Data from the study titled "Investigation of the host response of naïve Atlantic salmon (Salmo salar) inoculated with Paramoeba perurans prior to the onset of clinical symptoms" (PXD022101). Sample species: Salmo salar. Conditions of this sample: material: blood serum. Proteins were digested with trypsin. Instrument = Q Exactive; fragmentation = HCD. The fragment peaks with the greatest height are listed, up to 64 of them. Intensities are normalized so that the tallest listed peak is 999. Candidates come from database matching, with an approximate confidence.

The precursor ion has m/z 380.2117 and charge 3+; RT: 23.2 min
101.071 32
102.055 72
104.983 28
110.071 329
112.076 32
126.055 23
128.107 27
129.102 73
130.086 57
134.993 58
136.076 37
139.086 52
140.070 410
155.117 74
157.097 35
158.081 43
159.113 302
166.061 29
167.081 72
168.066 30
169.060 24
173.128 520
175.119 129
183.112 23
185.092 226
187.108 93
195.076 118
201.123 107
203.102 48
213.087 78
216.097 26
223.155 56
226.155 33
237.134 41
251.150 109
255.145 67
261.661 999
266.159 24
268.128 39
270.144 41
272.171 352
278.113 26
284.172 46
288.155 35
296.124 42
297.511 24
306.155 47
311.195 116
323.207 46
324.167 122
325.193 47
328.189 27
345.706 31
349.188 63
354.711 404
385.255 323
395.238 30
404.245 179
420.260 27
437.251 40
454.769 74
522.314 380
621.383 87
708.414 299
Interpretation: ETTVSVHLPR
Confidence in the match: very high, 99%
Other possibilities: none found
PTMs: none | Theoretical neutral mass: 1137.6142 Da | Protein match: Antithrombin-III (LOC106613587, A0A1S3T4H3) | Measured neutral mass: 1137.613 Da | Residues whose order the peaks leave open: E1-T2
Labelled peaks: a1 at 102.055; imm. H at 110.071; int VS-CO at 159.113; int TV-CO at 173.128; y1 at 175.119; int TV-H2O at 183.112; int VS at 187.108; int TV at 201.123; a2 at 203.102; b2-H2O at 213.087; int HL-CO at 223.155; int VH at 237.134; int HL at 251.150; y2-NH3 at 255.145; y4++ at 261.661; int TVS-H2O at 270.144; y2 at 272.171; int TVS at 288.155; int SVH-H2O at 306.155; y5++ at 311.195; int SVH at 324.167; y6-H2O++ at 345.706; y6++ at 354.711; y3 at 385.255; y7-H2O++ at 395.238; y7++ at 404.245; int SVHL at 437.251; y8++ at 454.769; y4 at 522.314; y5 at 621.383; y6 at 708.414